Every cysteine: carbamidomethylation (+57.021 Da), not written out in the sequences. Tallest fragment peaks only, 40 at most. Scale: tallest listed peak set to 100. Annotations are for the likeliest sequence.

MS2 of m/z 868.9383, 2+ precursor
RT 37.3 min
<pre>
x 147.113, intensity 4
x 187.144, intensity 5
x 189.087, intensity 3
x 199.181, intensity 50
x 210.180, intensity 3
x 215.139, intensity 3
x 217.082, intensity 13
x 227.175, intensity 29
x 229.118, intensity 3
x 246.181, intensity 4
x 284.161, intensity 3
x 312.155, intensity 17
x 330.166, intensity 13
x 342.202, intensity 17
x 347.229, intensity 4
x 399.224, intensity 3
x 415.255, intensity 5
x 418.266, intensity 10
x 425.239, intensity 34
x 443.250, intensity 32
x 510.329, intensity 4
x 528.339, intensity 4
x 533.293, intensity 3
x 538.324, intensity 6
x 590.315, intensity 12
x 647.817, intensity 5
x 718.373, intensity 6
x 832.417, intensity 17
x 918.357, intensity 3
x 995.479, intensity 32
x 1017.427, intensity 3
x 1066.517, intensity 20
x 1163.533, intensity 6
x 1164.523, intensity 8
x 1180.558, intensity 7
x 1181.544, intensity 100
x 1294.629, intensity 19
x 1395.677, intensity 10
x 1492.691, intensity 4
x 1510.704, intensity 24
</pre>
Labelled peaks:
- y11, 1181.544
- a2, 199.181
- b4-H2O, 425.239
- y9, 995.479
- b4, 443.250
- b2, 227.175
- y14, 1510.704
- y10, 1066.517
- y12, 1294.629
- y8, 832.417
- b3, 342.202
- internal-IDT-H2O, 312.155
- internal-IDT, 330.166
- internal-DT, 217.082
- y6, 590.315
- y13, 1395.677
- y4, 418.266
- y11-NH3, 1164.523
- y11-H2O, 1163.533
- y7, 718.373
- b5-H2O, 538.324
- internal-TI-CO, 187.144
- y12²⁺, 647.817
- a4, 415.255
- y14-H2O, 1492.691
- y3, 347.229
- y1, 147.113
- y2, 246.181
- internal-TI, 215.139
- y5, 533.293
- internal-DT-CO, 189.087
- internal-ID, 229.118
Match: IIDTIN[+0.9840]AYNQGDATVK - secure
PTMs: deamidation on N6
Elemental formula: C75H121N19O28
Theoretical neutral mass: 1735.8628 Da
Share of listed intensity explained: 95%
Cleavages seen: 14 of 15
From protein: Sll1784 protein (sll1784, P73601)
Position in protein: 250-265
Species: Synechocystis sp.
Residues the ladder does not order: none

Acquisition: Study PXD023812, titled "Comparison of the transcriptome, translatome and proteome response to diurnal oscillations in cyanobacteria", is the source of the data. Origin (species): Synechocystis sp. PCC 6803 substr. GT-I. Sample details: strain: PCC 6803 substrain GT-I; material: cells; medium: BG-11; setting: turbidostat photobioreactor, artificial day-night light regime, 7% CO2. Proteolysis was carried out with trypsin. Mass spectrometer: Q Exactive HF. Fragmentation method: HCD.